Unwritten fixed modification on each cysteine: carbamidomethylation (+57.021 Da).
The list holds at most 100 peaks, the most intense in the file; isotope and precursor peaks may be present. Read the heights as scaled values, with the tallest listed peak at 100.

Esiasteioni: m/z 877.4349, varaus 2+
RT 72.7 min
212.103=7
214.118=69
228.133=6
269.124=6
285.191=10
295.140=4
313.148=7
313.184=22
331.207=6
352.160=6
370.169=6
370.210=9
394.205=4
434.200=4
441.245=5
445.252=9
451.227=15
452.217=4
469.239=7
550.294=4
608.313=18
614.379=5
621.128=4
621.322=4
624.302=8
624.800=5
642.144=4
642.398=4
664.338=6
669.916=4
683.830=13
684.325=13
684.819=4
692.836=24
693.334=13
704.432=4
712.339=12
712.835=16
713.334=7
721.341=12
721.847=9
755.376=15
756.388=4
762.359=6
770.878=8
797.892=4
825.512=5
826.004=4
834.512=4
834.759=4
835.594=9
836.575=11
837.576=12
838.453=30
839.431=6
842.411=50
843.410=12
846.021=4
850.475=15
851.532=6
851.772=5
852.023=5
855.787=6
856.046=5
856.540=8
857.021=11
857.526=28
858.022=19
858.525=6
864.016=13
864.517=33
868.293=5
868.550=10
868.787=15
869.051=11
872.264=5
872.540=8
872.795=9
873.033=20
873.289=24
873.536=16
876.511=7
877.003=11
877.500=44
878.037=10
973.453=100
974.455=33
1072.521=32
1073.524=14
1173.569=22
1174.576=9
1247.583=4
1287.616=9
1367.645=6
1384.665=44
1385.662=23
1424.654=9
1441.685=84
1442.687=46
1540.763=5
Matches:
  (+43.01)-VAVGPNTVMSFYNGVR | near certain
PTMs: carbamylation on the N-terminus
Calculated mass: 1752.8617 Da
Error: -3.7 ppm
Protein match: Histone-lysine N-methyltransferase SETD7 (SETD7, Q8WTS6)
Organism: Homo sapiens
Order not fixed by the main ion series: V1-A2, G14-R16
Interpreted peaks:
m/z 212.103: internal PN
m/z 214.118: b2
m/z 228.133: internal AVG
m/z 269.124: internal GPN
m/z 285.191: a3
m/z 295.140: internal PNT-H2O
m/z 313.148: internal PNT
m/z 313.184: b3
m/z 331.207: y3
m/z 370.169: internal GPNT
m/z 370.210: b4
m/z 434.200: internal YNGV
m/z 445.252: y4
m/z 608.313: y5
m/z 664.338: b7-H2O
m/z 683.830: y12-H2O(2+)
m/z 684.325: y12-NH3(2+)
m/z 692.836: y12(2+)
m/z 693.334: y12(2+) M+1
m/z 712.339: y13-H2O(2+)
m/z 712.835: y13-NH3(2+)
m/z 713.334: y13-NH3(2+) M+1
m/z 721.341: y13(2+)
m/z 721.847: y13(2+) M+1
m/z 755.376: y6
m/z 762.359: y14-NH3(2+)
m/z 770.878: y14(2+)
m/z 797.892: y15-NH3(2+)
m/z 842.411: y7
m/z 843.410: y7 M+1
m/z 973.453: y8
m/z 974.455: y8 M+1
m/z 1072.521: y9
m/z 1073.524: y9 M+1
m/z 1173.569: y10
m/z 1174.576: y10 M+1
m/z 1287.616: y11
m/z 1367.645: y12-NH3
m/z 1384.665: y12
m/z 1385.662: y12 M+1
m/z 1424.654: y13-NH3
m/z 1441.685: y13
m/z 1442.687: y13 M+1
m/z 1540.763: y14

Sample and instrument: In terms of species, the sample is from Homo sapiens. Protease used: trypsin. Precursor fragmentation: HCD.